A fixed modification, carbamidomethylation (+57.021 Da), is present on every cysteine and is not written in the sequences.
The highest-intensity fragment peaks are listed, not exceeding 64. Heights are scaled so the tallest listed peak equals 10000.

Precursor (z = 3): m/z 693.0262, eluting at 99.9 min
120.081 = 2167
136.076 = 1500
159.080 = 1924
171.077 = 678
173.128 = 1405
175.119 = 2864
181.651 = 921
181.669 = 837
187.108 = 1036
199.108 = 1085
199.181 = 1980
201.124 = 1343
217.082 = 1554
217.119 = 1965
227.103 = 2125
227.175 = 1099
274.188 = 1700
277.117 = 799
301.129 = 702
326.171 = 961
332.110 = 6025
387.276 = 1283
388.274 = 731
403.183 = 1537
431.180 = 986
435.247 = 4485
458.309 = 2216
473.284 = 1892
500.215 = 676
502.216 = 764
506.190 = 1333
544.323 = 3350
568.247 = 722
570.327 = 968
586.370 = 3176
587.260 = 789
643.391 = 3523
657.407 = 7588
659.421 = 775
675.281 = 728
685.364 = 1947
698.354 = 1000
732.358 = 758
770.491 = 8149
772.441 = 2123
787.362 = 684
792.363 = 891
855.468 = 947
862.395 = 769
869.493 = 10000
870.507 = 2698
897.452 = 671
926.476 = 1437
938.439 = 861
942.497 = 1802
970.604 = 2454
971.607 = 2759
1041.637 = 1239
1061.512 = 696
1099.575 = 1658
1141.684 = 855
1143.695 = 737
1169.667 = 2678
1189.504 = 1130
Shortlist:
#1 LIFENDFVTEPEVAAQVR - near certain
Modifications: none
Elemental formula: C94H145N23O30
Theoretical neutral mass: 2076.0528 Da
Mass error: +1.9 ppm
Share of listed intensity explained: 34%
Bonds covered: 10 of 17
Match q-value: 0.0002
Taxon: Mycobacterium tuberculosis
Order not fixed by the main ion series: F3-D6, F7-V8, T9-E10, A15-Q16
Fragment ions: y1 (175.119) | y2 (274.188) | y4 (473.284) | y5 (544.323) | y6 (643.391) | y7 (772.441) | y8 (869.493) | y8++ (435.247) | y10 (1099.575) | b2 (227.175) | b6 (732.358) | b7-NH3 (862.395) | a2 (199.181) | PEV internal (326.171) | FEND internal (506.190) | F immonium (120.081)
Another precursor seems to contribute: TDDVAGDGTTTATVLAQALVR, 3+, precursor 692.36. Ions: b2 (217.082) | b3 (332.110) | y3 (387.276) | b4 (431.180) | y4 (458.309) | b5 (502.216) | y5 (586.370) | y6 (657.407) | y7 (770.491) | y9 (970.604)

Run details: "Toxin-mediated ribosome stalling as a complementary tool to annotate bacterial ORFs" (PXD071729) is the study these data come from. Biological source: Mycobacterium tuberculosis H37Rv. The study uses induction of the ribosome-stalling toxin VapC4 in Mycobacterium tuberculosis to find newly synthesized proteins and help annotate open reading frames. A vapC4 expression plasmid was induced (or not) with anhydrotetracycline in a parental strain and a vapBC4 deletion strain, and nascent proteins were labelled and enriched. Peptides were generated by digestion with trypsin. Spectra from Orbitrap Eclipse.